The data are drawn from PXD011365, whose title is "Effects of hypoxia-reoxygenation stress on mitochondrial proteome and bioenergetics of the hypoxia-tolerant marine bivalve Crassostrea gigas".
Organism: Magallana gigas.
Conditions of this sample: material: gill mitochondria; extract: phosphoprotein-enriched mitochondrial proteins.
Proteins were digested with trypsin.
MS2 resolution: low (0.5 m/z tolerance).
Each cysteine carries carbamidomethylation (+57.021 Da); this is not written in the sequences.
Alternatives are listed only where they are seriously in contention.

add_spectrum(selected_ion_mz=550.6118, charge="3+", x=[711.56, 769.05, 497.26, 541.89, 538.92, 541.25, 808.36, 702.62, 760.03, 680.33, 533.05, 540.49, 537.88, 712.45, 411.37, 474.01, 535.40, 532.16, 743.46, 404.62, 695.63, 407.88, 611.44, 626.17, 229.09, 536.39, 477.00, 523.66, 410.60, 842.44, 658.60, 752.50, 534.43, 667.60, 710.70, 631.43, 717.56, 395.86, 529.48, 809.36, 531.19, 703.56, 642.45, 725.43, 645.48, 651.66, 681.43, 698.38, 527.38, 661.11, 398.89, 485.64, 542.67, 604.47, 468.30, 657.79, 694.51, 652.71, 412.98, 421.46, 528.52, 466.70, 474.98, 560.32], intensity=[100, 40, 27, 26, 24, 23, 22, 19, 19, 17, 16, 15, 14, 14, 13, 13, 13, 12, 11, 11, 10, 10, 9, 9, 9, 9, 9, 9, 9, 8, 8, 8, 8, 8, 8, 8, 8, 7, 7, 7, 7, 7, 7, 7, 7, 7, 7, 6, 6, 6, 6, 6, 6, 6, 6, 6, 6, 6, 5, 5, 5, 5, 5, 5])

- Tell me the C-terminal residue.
  Lysine, symbol K.

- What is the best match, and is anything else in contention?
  {"IDSIKDAVQECMLK": 0.99}

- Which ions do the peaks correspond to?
  y5 = 680.33; y6 = 808.36; y10(2+) = 611.44; y12(2+) = 711.56; y13(2+) = 769.05; b2 = 229.09; b8 = 842.44; b13(2+) = 752.50; b7-18 = 725.43; b9-18(2+) = 477.00; b7 or b13-18(2+) = 743.46; y5+i = 681.43; y6+i = 809.36

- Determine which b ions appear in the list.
  b2, b8 and b13.